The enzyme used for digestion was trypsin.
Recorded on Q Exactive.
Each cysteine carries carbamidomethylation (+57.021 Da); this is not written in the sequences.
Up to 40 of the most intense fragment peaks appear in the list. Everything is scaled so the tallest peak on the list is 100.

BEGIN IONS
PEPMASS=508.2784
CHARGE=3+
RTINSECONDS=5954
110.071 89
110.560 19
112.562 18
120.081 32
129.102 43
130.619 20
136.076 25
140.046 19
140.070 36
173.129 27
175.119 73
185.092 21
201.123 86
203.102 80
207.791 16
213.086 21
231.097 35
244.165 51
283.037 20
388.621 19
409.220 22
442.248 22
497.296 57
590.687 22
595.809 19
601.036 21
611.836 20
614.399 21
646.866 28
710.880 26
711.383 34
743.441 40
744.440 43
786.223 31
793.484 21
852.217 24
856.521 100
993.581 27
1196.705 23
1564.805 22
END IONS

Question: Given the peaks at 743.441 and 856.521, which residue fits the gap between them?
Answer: The residue matching the gap of 113.080 is leucine or isoleucine (L/I), residue mass 113.084.

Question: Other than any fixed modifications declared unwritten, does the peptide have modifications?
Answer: Modifications to report: none.

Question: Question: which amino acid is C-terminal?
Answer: Arginine, written R.

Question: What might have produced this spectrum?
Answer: TELDAHLENLLVR
Match probability: 0.99

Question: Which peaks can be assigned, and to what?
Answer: 110.071 -> immonium H; 175.119 -> y1; 203.102 -> a2; 213.086 -> b2-H2O; 231.097 -> b2; 497.296 -> y8²⁺; 614.399 -> y5; 646.866 -> y11²⁺; 711.383 -> y12²⁺; 743.441 -> y6; 856.521 -> y7; 993.581 -> y8

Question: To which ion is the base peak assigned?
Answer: Peak m/z 856.521 -> y7: the last 7 residues (LENLLVR), charge 1+.

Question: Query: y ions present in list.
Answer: y1, y5, y6, y7, y8, y11 and y12.